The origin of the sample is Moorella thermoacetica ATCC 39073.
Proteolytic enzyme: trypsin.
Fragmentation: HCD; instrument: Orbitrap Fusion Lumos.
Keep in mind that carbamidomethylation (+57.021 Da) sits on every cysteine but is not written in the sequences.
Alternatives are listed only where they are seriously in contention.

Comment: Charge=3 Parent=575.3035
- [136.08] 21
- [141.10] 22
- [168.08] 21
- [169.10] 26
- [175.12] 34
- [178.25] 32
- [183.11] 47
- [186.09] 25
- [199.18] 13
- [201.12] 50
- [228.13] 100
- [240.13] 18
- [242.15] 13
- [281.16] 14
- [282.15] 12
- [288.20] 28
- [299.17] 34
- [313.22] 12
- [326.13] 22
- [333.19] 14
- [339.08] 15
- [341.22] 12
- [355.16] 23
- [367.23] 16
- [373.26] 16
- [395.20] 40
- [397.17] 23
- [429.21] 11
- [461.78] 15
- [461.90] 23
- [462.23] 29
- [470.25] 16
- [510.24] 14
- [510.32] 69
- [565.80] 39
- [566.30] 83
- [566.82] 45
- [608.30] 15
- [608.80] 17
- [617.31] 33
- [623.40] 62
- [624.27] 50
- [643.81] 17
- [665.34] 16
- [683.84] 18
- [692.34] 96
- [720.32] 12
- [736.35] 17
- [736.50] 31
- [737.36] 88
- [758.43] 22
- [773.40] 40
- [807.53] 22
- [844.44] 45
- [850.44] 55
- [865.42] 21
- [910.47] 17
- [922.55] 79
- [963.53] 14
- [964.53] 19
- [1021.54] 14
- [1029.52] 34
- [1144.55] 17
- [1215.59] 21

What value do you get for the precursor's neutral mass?
1722.889 Da. Working: subtract the proton mass 1.00728 from the m/z, then multiply by 3.

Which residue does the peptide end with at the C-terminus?
Arginine, R.

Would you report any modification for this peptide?
Modifications to report: none.

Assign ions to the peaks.
175.12: y1; 228.13: b3; 240.13: internal PAA; 313.22: a4; 333.19: y3; 341.22: b4; 355.16: internal PAAD; 470.25: y4; 608.30: y12++; 608.80: y12++ isotope; 617.31: y5; 643.81: y13++; 683.84: y14-NH3++; 692.34: y14++; 773.40: y7; 844.44: y8; 1029.52: y10; 1144.55: y11; 1215.59: y12

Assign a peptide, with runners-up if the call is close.
#1 GAVIPAADGQAGVFHTGR (99%)
Likely interfering peptide: QGIILNDGYR (2+, m/z 574.81): 186.09: b2; 299.17: b3; 624.27: y5; 737.36: y6; 850.44: y7; 963.53: y8